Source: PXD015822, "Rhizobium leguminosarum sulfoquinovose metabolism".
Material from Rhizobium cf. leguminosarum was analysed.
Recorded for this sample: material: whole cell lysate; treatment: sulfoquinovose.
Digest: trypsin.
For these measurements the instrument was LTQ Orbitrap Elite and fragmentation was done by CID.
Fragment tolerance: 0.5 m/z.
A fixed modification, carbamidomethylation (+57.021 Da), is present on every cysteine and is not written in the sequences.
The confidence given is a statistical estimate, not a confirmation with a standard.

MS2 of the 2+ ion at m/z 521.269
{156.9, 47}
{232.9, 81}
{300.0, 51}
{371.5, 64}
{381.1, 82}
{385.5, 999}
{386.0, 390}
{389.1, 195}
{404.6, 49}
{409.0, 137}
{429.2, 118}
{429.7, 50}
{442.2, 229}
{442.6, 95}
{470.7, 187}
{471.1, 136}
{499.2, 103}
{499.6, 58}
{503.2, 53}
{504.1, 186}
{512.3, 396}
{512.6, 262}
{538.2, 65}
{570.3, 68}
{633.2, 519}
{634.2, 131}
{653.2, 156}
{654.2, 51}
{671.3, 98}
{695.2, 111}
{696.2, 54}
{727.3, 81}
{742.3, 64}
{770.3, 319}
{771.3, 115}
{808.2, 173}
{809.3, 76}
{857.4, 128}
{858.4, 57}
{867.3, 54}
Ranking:
- TGLHEDTIR (0.99)
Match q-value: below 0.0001
Order taken from the database: T7-I8
Identified fragments: {"389.1": "y_3", "504.1": "y_4", "633.2": "y_5", "770.3": "y_6", "385.5": "y_6²⁺", "442.2": "y_7²⁺", "470.7": "y_8²⁺", "409.0": "b_4", "538.2": "b_5", "653.2": "b_6", "867.3": "b_8", "381.1": "a_4", "512.3": "p-H2O²⁺", "634.2": "y_5+i", "654.2": "b_6+i", "771.3": "y_6+i"}